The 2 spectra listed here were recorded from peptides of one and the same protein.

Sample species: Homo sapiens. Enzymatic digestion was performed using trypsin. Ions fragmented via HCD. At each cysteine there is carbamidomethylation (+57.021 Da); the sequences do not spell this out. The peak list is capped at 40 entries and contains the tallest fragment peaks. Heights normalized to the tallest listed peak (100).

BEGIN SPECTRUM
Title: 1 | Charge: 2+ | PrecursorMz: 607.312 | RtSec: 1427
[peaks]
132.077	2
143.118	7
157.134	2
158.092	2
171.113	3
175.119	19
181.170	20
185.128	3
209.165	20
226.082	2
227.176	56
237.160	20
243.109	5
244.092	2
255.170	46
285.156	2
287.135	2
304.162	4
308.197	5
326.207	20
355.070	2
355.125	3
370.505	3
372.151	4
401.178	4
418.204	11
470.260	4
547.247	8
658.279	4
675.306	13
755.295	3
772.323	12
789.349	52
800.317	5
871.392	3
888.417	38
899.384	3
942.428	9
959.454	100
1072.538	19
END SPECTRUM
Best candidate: (ac)-VLAVNQENER
Probability: 99%
Peaks accounted for:
- internal AV-CO, 143.12
- internal LA-CO, 157.13
- y1-NH3, 158.09
- internal AV, 171.11
- y1, 175.12
- internal LA, 185.13
- internal EN-H2O, 226.08
- a2, 227.18
- b2-H2O, 237.16
- internal NQ, 243.11
- internal EN, 244.09
- b2, 255.17
- internal AVN, 285.16
- y2-NH3, 287.14
- y2, 304.16
- b3-H2O, 308.20
- b3, 326.21
- internal NQE, 372.15
- y3-NH3, 401.18
- y3, 418.20
- y4, 547.25
- y5-NH3, 658.28
- y5, 675.31
- y6-NH3, 772.32
- y6, 789.35
- y7-NH3, 871.39
- y7, 888.42
- y8-NH3, 942.43
- y8, 959.45
- y9, 1072.54

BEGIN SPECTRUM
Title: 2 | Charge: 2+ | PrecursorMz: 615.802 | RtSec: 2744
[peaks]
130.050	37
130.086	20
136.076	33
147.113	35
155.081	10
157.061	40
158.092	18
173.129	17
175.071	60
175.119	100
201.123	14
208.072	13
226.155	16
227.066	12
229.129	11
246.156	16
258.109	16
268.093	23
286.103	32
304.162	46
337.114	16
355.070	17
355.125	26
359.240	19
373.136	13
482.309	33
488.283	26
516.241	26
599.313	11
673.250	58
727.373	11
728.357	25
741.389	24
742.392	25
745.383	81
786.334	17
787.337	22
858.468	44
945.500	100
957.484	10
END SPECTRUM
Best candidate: (ac)-DQSLQEELAR
Probability: 99%
Peaks accounted for:
- a1, 130.05
- y1-NH3, 158.09
- internal SL-CO, 173.13
- y1, 175.12
- internal SL, 201.12
- y2-NH3, 229.13
- y2, 246.16
- a2, 258.11
- b2-H2O, 268.09
- b2, 286.10
- b3-H2O, 355.13
- y3, 359.24
- b3, 373.14
- y4, 488.28
- y5-H2O, 599.31
- y6-H2O, 727.37
- y6-NH3, 728.36
- y6, 745.38
- y7, 858.47
- y8, 945.50

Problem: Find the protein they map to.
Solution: Alpha-actinin-2 (ACTN2, P35609).

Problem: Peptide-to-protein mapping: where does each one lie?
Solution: VLAVNQENER (272-281), DQSLQEELAR (622-631).

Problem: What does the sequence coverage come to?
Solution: 20 of 894 amino acid residues (2%).